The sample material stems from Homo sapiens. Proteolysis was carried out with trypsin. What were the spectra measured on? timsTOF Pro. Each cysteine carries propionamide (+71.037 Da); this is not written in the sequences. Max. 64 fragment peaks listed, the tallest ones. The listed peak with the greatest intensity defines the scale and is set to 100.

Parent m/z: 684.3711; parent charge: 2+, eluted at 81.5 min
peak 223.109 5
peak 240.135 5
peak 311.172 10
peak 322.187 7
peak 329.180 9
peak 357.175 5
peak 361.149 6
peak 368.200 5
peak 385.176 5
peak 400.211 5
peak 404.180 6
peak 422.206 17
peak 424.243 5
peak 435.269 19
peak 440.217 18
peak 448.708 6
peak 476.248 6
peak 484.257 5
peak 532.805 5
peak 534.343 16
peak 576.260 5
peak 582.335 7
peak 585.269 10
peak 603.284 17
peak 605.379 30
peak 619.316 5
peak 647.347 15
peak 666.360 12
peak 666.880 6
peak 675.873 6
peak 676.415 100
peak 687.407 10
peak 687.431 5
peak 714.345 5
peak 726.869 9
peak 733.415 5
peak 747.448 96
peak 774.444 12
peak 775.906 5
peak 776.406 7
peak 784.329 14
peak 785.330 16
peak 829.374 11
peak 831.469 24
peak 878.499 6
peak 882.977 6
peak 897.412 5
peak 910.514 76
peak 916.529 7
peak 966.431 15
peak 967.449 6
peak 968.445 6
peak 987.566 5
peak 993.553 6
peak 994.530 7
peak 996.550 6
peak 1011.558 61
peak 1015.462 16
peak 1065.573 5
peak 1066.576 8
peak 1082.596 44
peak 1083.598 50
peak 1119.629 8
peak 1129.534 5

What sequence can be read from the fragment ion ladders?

The precursor sits at m/z 684.3711 with charge 2+, so the neutral mass is 1366.728 Da.

y ions: C-terminus first, starting mass water plus a proton (19.018):
y2 322.187: +303.169 = a mass that would fit F + R
y3 435.269: +113.082 = L/I
y4 534.343: +99.074 = V
y5 605.379: +71.036 = A
y6 676.415: +71.036 = A
y7 747.448: +71.033 = A
y8 910.514: +163.066 = Y
y9 1011.558: +101.044 = T
y10 1082.596: +71.038 = A
Difference between MH+ and the last y ion: 285.14 = a mass that would fit E + R, or V + W

Together the steps give [285.14 Da]ATYAAAVL[303.169 Da], with each open stretch written as its mass. L = Leu or Ile.

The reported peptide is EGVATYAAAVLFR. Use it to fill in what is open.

285.14 Da is EGV, whose residues add up to 285.132.
303.169 Da is FR, whose residues add up to 303.170.
Its calculated mass is 1366.725 Da, and the precursor gives 1366.728.

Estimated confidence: very high, 99%
Fragment ions: 322.19 (y2+), 329.18 (a4+), 357.18 (b4+), 435.27 (y3+), 440.22 (b5-H2O+), 532.81 (y10-H2O++), 534.34 (y4+), 582.34 (y11-H2O++), 603.28 (b6-H2O+), 605.38 (y5+), 676.42 (y6+), 747.45 (y7+), 910.51 (y8+), 993.55 (y9-H2O+), 994.53 (y9-NH3+), 1011.56 (y9+), 1065.57 (y10-NH3+), 1082.60 (y10+), 1083.60 (y10+ iso1)